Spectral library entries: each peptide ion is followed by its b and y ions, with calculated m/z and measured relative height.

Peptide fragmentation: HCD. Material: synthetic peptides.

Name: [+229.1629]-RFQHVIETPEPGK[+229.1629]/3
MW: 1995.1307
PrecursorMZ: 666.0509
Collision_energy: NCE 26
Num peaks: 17
265.6786 27 y3++
376.2757 7 y1
378.7263 27 y5++
399.7322 13 b4++
429.2502 13 y6++
449.2664 40 b5++
505.8085 47 b6++
530.3500 100 y3
570.3298 67 b7++
620.8536 87 b8++
659.3926 13 y4
733.9013 67 b10++
756.4453 80 y5
857.4930 20 y6
986.5356 13 y7
1099.6196 13 y8
1240.7000 13 b8

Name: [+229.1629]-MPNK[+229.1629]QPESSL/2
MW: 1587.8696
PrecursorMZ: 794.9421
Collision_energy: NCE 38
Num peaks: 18
219.1339 4 y2
306.1660 2 y3
361.2107 100 b1
458.2635 3 b2
529.3151 70 b5++
532.2613 18 y5
572.3064 7 b3
577.8414 4 b6++
614.8404 8 y9++
642.3627 42 b7++
660.3199 1 y6
685.8788 22 b8++
729.3948 13 b9++
929.5643 5 b4
1017.5778 6 y7
1057.6228 9 b5
1131.6207 3 y8
1228.6735 48 y9

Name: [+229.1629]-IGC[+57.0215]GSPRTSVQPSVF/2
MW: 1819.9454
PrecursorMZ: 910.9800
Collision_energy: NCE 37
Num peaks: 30
166.0863 10 y1
265.1547 20 y2
343.2543 54 b1
352.1867 3 y3
400.2757 18 b2
449.2395 37 y4
479.2605 11 b7++
529.7844 3 b8++
559.3036 20 y10++
560.3064 14 b3
573.3004 15 b9++
577.2980 4 y5
617.3278 10 b4
622.8346 15 b10++
676.3665 13 y6
686.8639 90 b11++
704.3599 44 b5
735.3903 20 b12++
778.9062 100 b13++
801.4127 2 b6
828.4405 32 b14++
957.5137 2 b7
1117.6000 13 y10
1145.5935 2 b9
1204.6321 3 y11
1244.6619 9 b10
1261.6536 11 y12
1372.7205 19 b11
1421.6842 4 y13
1478.7057 28 y14

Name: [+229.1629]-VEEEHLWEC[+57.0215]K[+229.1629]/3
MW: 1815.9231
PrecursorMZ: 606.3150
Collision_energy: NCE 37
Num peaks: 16
329.2386 5 b1
376.2757 17 y1
427.2163 85 b5++
458.2812 9 b2
483.7583 9 b6++
536.3064 39 y2
551.2892 2 y6++
576.7980 1 b7++
587.3238 23 b3
641.3193 5 b8++
665.3490 45 y3
716.3664 100 b4
851.4283 54 y4
853.4253 27 b5
964.5123 11 y5
966.5094 5 b6

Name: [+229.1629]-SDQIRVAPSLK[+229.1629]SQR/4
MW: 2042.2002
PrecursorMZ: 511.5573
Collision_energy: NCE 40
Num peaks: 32
175.1190 61 y1
303.1775 3 y2
317.2022 5 b1
348.8836 6 y7+++
374.2374 3 y4++
390.2096 9 y3
415.2401 34 b5++
430.7794 4 y5++
432.2292 100 b2
457.6192 4 y10+++
464.7743 8 b6++
474.2954 13 y6++
495.3138 5 y11+++
500.2929 29 b7++
522.8218 99 y7++
538.0001 75 y12+++
548.8193 2 b8++
552.0066 40 b11+++
558.3403 55 y8++
560.2878 73 b3
576.3423 5 y13+++
581.0173 17 b12+++
592.3353 35 b9++
607.8746 39 y9++
623.7034 43 b13+++
648.8773 7 b10++
673.3718 14 b4
685.9251 2 y10++
747.4675 2 y4
829.4730 4 b5
1044.6364 3 y7
1115.6735 2 y8

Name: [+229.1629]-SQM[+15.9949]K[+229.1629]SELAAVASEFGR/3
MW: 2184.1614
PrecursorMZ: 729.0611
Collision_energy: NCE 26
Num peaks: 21
175.1190 33 y1
317.2022 17 b1
379.2088 100 y3
475.2807 17 b4++
518.7967 17 b5++
583.3180 67 b6++
595.2834 33 y5
639.8600 83 b7++
666.3206 50 y6
675.3786 83 b8++
710.8972 83 b9++
760.4313 67 b10++
765.3890 50 y7
795.9499 50 b11++
797.4435 33 y13++
836.4261 50 y8
839.4659 17 b12++
903.9872 83 b13++
907.4632 50 y9
1006.0322 17 b15++
1020.5472 33 y10

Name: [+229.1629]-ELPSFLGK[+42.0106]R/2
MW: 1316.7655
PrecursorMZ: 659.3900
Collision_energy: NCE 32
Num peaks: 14
175.1190 47 y1
359.2128 100 b1
402.2459 6 y3
472.2969 84 b2
515.3300 5 y4
569.3496 5 b3
656.3817 9 b4
749.4304 4 y6
803.4501 17 b5
846.4832 46 y7
916.5341 10 b6
959.5673 14 y8
973.5556 8 b7
1143.6611 5 b8

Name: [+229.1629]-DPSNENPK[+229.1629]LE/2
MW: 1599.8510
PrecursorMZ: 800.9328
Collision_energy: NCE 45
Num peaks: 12
345.1971 100 b1
442.2499 3 b2
529.2819 5 b3
618.4024 4 y3
643.3249 8 b4
670.8641 2 b8++
715.4551 22 y4
772.3675 9 b5
829.4981 3 y5
886.4104 8 b6
983.4631 2 b7
1256.6685 2 y9

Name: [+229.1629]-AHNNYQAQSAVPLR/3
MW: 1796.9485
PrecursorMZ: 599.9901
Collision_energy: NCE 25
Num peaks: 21
175.1190 12 y1
276.6582 8 b3++
333.6797 67 b4++
385.2558 37 y3
415.2113 62 b5++
438.2662 11 b2
479.2406 100 b6++
484.3242 23 y4
514.7592 64 b7++
555.3613 29 y5
578.7885 59 b8++
622.3045 27 b9++
642.3933 68 y6
657.8231 11 b10++
666.3521 14 b4
707.3572 17 b11++
770.4519 46 y7
829.4154 17 b5
841.4890 62 y8
969.5476 27 y9
1028.5111 8 b7

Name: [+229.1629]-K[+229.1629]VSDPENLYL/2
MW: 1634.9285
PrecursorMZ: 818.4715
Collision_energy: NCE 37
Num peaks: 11
295.1652 8 y2
493.3078 8 b5++
557.8290 52 b6++
587.4281 15 b1
614.8505 100 b7++
671.3926 15 b8++
686.4965 6 b2
773.5286 4 b3
888.5555 38 b4
1114.6509 4 b6
1228.6937 8 b7

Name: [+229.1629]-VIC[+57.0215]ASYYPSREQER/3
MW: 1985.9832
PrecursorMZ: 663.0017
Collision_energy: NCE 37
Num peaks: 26
175.1190 100 y1
304.1616 4 y2
329.2386 44 b1
359.1855 4 y5++
432.2201 18 y3
442.3227 28 b2
451.2279 18 y7++
532.7596 8 y8++
561.2627 14 y4
602.3533 24 b3
614.2913 2 y9++
657.8073 4 y10++
673.3904 34 b4
693.3259 10 y11++
713.8712 6 b10++
760.4225 84 b5
773.3412 32 y12++
778.3925 8 b11++
829.8832 60 y13++
842.4218 24 b12++
901.4486 18 y7
906.9431 46 b13++
923.4858 54 b6
1064.5120 4 y8
1086.5492 18 b7
1314.6073 4 y10

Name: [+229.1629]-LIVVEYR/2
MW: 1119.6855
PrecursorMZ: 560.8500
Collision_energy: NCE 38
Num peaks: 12
175.1190 39 y1
338.1823 100 y2
343.2543 44 b1
456.3383 28 b2
467.2249 2 y3
555.4067 37 b3
566.2933 4 y4
654.4752 22 b4
665.3617 7 y5
778.4457 12 y6
783.5178 29 b5
946.5811 3 b6